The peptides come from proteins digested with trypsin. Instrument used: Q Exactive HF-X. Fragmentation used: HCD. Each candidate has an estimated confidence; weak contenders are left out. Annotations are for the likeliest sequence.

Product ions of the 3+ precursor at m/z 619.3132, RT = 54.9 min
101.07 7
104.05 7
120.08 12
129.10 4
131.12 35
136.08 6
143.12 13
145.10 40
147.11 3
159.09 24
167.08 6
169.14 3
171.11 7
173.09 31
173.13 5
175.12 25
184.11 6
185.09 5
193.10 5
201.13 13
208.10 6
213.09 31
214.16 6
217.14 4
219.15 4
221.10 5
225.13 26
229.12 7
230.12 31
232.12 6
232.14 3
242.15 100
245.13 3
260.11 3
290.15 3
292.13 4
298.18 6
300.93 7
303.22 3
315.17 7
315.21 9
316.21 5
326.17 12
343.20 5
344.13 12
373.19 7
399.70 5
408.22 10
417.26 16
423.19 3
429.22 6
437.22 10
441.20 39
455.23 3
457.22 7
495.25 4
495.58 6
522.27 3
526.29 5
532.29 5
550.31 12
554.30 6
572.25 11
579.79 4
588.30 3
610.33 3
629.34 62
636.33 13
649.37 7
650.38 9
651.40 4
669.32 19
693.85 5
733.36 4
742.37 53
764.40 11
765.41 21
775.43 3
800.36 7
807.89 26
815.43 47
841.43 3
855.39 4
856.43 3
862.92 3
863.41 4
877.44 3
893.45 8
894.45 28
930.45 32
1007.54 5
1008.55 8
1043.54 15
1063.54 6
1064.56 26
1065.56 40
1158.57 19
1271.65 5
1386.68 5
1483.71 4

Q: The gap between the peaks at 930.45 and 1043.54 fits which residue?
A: Measured gap 113.09 versus residue mass 113.08: a match to leucine or isoleucine (L/I).

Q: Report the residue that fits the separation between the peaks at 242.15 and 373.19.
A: Here the gap is 131.04, a match for methionine (M) with its residue mass of 131.04.

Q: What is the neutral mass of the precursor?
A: The value is 1854.918 Da, the product of (m/z − 1.00728) and 3.

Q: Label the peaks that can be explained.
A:
m/z 175.12: y1
m/z 303.22: y2
m/z 417.26: y3
m/z 532.29: y4
m/z 629.34: y5
m/z 815.43: y6
m/z 408.22: y6^2+
m/z 930.45: y7
m/z 1043.54: y8
m/z 522.27: y8^2+
m/z 1158.57: y9
m/z 579.79: y9^2+
m/z 1271.65: y10
m/z 636.33: y10^2+
m/z 1386.68: y11
m/z 693.85: y11^2+
m/z 742.37: y12^2+
m/z 495.25: y12^3+
m/z 807.89: y13^2+
m/z 242.15: b2
m/z 373.19: b3
m/z 399.70: y6-NH3^2+
m/z 733.36: y12-H2O^2+
m/z 862.92: y14-H2O^2+
m/z 863.41: y14-NH3^2+
m/z 225.13: b2-NH3
m/z 214.16: a2
m/z 185.09: internal PD-CO
m/z 201.13: internal DI-CO
m/z 213.09: internal PD
m/z 229.12: internal DI
m/z 232.12: internal QM-CO
m/z 260.11: internal QM
m/z 326.17: internal PDI
m/z 441.20: internal PDID
m/z 455.23: internal PDNK
m/z 669.32: internal PDIDID
m/z 101.07: imm(Q)
m/z 104.05: imm(M)
m/z 159.09: imm(W)
m/z 495.58: y12^3+ iso1

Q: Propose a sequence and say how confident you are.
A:
1) IQMPDIDIDWPDNKR, almost certain
Probably mixed in: TAGLEDVIFDR (2+), giving b2 173.09, b3 230.12, y2 290.15, b4 343.20, y3 437.22, y4 550.31, y5 649.37, y6 764.40, y7 893.45